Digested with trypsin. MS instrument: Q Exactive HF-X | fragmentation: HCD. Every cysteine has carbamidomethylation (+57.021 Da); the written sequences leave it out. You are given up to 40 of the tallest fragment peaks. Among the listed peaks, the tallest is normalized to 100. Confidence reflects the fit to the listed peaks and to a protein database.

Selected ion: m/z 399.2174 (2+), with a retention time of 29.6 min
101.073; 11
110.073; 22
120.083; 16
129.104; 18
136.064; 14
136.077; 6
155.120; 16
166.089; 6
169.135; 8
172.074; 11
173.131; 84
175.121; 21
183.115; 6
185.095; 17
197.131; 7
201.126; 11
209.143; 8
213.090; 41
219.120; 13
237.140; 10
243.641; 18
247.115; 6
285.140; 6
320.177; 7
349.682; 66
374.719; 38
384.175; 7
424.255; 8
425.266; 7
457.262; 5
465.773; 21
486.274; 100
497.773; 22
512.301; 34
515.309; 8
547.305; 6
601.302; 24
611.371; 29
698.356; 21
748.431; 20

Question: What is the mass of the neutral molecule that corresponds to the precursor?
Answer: Multiplying (m/z − 1.00728) by 2 gives a neutral mass of 796.420 Da.

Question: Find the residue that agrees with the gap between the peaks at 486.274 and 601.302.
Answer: Delta = 115.028; match: aspartate (D) (residue mass 115.027).

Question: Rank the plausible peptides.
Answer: VPDPVDR
Est. probability: 98%

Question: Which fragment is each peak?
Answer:
169.14  a2
175.12  y1
197.13  b2
243.64  y4^2+
349.68  y6^2+
486.27  y4
601.30  y5
698.36  y6
Looks chimeric with: TVM(ox)VHVSHLR/3 at m/z 398.89, with b2 201.13, y3 425.27, y4 512.30, y5 611.37, y6 748.43